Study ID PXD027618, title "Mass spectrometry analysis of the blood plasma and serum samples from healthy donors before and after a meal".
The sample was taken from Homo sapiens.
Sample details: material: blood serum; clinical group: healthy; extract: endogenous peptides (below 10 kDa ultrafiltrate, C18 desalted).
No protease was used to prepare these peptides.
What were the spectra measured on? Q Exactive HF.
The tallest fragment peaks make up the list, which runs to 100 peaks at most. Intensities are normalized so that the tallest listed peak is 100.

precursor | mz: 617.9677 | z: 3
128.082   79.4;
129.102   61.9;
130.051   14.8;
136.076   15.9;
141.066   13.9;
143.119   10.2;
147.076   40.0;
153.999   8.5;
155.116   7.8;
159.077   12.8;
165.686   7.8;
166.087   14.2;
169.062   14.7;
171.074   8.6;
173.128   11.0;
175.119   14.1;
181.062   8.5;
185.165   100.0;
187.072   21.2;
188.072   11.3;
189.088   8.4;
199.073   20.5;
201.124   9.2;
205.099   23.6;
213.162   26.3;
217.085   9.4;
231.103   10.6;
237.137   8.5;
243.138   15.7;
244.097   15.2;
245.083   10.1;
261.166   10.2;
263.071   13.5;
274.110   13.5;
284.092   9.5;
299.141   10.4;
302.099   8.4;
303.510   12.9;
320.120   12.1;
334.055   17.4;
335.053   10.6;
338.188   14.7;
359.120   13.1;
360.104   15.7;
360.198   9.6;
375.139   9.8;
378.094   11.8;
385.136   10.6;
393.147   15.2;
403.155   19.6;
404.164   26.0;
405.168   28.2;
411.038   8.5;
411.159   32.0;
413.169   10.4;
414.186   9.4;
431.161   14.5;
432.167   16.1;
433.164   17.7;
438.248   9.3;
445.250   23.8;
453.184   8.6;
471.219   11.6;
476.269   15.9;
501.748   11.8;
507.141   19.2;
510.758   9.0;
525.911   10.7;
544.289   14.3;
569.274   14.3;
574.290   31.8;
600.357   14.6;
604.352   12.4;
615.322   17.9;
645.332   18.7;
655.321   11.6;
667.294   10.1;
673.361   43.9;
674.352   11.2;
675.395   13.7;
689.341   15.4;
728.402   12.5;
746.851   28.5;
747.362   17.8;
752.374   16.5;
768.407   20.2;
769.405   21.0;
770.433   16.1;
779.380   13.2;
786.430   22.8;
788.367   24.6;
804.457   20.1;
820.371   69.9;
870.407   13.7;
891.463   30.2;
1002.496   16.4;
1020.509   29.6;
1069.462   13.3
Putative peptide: LVM(+15.99)DDEIESEAKKESL (0.99)
Modifications: oxidation on M3
Molecular formula: C77H130N18O32S
Precursor error: -0.4 ppm
Matched intensity: 28%
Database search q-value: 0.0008
Source protein: Nexilin (NEXN, Q0ZGT2)
Position in protein: 227-242
Protein's organism: Homo sapiens
Observed mass: 1850.881 Da
Residues the ladder does not order: L1-V2, D5-I7, A11-K12, K13-L16
Marked peaks: 185.165: a2, 201.124: y2-18, 213.162: b2, 360.104: internal DDE, 360.198: b3, 378.094: internal M(+15.99)DD, 476.269: y4, 507.141: internal M(+15.99)DDE, 510.758: y9^2, 675.395: y6, 689.341: y12^2, 746.851: y13^2, 786.430: y7-18, 788.367: y14-64^2, 804.457: y7, 820.371: y14^2, 891.463: y8, 1002.496: y9-18, 1020.509: y9